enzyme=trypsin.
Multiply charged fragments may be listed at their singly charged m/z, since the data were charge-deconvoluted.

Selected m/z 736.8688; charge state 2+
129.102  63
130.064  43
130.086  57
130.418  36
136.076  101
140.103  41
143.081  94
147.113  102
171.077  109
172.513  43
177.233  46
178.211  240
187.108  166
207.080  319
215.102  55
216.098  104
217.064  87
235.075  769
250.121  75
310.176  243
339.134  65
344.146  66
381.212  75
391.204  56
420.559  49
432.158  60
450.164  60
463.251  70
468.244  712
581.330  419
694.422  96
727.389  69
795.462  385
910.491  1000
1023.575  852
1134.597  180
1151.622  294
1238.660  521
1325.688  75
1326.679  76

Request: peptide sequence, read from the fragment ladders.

Given a precursor m/z of 736.8688 and a charge of 2+, the neutral mass equals 1471.723 Da.

y series | from C-terminus | start H2O + H+ (19.018):
y1 147.113: +128.095 = K
y2 310.176: +163.063 = Y
y3 381.212: +71.036 = A
y4 468.244: +87.032 = S
y5 581.330: +113.086 = L/I
y6 694.422: +113.092 = L/I
y7 795.462: +101.040 = T
y8 910.491: +115.029 = D
y9 1023.575: +113.084 = L/I
y10 1151.622: +128.047 = Q
y11 1238.660: +87.038 = S
y12 1325.688: +87.028 = S
From the last y ion to the whole peptide (MH+): 147.04 = M(+15.99)

b series (read from the N-terminus; start 1.007, a proton):
b2 235.075: +234.068 = possibly M(+15.99) + S (order not shown)
b4 450.164: +215.089 = possibly N + T, or Q + S (order not shown)

Peptide: M(ox)SSQLDTIISAYK | calculated mass: 1471.723 Da. The masses do not tell L from I, so that choice is not read from the ladders.

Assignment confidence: 99%
Identified fragments: y1-H2O+ at 129.102, y1-NH3+ at 130.086, immonium Y at 136.076, y1+ at 147.113, b2-CH4SO+ at 171.077, a2+ at 207.080, internal-SQ at 216.098, b2-H2O+ at 217.064, b2+ at 235.075, y2+ at 310.176, y3+ at 381.212, b4-H2O+ at 432.158, b4+ at 450.164, y4+ at 468.244, y5+ at 581.330, y6+ at 694.422, y7+ at 795.462, y8+ at 910.491, y9+ at 1023.575, y10-NH3+ at 1134.597, y10+ at 1151.622, y11+ at 1238.660, y12+ at 1325.688